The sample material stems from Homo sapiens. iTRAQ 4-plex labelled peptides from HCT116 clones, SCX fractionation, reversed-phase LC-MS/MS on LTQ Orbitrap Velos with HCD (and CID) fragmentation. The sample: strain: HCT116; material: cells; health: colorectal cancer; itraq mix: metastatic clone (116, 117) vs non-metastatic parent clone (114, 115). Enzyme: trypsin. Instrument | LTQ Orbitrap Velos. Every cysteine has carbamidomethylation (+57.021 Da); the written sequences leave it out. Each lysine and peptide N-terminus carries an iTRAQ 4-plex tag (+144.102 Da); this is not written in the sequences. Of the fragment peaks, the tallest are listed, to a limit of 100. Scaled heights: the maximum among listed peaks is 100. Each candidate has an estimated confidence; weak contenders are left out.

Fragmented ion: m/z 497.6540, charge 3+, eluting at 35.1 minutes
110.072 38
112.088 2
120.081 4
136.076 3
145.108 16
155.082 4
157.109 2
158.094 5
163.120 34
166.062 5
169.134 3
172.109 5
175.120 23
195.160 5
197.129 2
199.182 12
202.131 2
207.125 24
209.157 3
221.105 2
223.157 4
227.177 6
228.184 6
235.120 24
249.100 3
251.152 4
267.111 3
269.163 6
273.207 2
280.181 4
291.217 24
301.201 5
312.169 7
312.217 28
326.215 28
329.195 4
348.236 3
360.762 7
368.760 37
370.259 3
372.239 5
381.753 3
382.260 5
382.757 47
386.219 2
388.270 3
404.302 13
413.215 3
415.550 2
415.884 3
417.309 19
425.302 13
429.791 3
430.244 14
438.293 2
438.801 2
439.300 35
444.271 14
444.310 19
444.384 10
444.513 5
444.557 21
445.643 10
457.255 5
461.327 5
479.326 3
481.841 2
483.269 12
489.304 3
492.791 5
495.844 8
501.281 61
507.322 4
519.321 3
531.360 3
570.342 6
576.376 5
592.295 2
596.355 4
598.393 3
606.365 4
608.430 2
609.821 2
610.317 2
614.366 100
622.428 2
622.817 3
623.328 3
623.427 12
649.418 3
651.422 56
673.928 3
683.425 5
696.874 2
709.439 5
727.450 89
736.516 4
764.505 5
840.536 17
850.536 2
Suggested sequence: KPHIIIATPGR, probability 0.99
Mods: only the fixed ones
Monoisotopic mass: 1489.9337 Da
Error: +4.4 ppm
Backbone bonds with an ion: 9 of 10
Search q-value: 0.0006
From protein: Probable ATP-dependent RNA helicase DDX47 (DDX47, Q9H0S4)
Protein positions: 142-152
Taxon: Homo sapiens
Neutral mass: 1489.940 Da
Residues the ladder does not order: P9-G10
Peak annotations: Imm-H = 110.072, Imm-R-NH3 = 112.088, whole tag = 145.108, internal PG = 155.082, y1-H2O = 157.109, y1-NH3 = 158.094, y1 = 175.120, internal II-CO = 199.182, internal PH-CO = 207.125, b1++ = 209.157, internal HI-CO = 223.157, internal II = 227.177, internal PH = 235.120, internal HI = 251.152, y3-NH3 = 312.169, b3++ = 326.215, y3 = 329.195, b4++ = 382.757, y4-NH3 = 413.215, b1 = 417.309, y4 = 430.244, b5++ = 439.300, y5-H2O = 483.269, y9++ = 489.304, b6++ = 495.844, y5 = 501.281, b7++ = 531.360, y6-H2O = 596.355, y6 = 614.366, a3 = 623.427, b3 = 651.422, y7-H2O = 709.439, y7 = 727.450, a4 = 736.516, b4 = 764.505, y8 = 840.536